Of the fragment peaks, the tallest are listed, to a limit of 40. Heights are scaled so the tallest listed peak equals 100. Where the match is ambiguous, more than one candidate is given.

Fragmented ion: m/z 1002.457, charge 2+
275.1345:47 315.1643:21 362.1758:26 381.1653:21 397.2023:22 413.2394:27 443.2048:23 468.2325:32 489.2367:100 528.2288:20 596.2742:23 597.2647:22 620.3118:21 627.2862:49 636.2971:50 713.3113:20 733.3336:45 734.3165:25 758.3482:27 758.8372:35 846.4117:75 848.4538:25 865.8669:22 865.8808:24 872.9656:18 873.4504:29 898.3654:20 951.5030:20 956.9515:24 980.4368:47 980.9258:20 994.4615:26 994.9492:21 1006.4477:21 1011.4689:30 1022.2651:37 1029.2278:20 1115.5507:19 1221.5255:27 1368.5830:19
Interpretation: [+26.0157]-TFVDFFSQC[+57.0215]LHEEYR (fairly confident, 85%)
Mods: an acetaldehyde adduct on the N-terminus and carbamidomethylation on C9
Share of listed intensity explained: 40%
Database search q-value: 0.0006
From protein: Very-long-chain 3-oxoacyl-CoA reductase (HSD17B12, Q53GQ0)
Location: 207-221
Organism: Homo sapiens
Residues whose order the peaks leave open: T1-F2, V3-D4, S7-Q8, E12-R15
Annotation: b_4 at 489.2367; y_6 at 846.4117; b_5 at 636.2971; b_2 at 275.1345; b_8-H2O at 980.4368; y_5 at 733.3336; y_11²⁺ at 758.3482; y_9 at 1221.5255; y_4 at 596.2742; y_7 at 1006.4477; y_10 at 1368.5830

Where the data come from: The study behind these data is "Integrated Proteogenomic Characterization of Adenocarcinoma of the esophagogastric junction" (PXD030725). The sample was obtained from Homo sapiens. The sample: material: esophagogastric junction tissue. The proteins had been digested by trypsin. Instrument | autoflex.